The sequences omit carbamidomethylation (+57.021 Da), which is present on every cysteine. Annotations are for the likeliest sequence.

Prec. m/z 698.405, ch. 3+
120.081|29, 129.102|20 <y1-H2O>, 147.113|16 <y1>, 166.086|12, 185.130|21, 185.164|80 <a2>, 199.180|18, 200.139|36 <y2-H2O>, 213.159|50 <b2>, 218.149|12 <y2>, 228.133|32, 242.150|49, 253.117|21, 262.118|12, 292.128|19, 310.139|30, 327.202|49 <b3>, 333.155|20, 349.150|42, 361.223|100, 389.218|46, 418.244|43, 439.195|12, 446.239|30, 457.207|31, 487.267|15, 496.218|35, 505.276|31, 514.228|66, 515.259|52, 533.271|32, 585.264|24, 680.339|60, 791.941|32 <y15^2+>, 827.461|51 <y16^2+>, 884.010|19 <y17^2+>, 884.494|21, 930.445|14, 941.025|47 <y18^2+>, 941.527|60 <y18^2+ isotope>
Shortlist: {"VLNLATVRPIDEDAIIAAAK": 0.90}
Elemental formula: C93H161N25O29 | Intensity explained: 34% | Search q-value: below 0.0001 | Precursor neutral mass: 2092.193 Da | Order taken from the database: V1-L2, T6-A18

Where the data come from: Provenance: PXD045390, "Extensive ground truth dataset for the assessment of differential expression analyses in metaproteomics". Enzyme: trypsin. Fragmentation was carried out by HCD, with Orbitrap Exploris 480 as the instrument.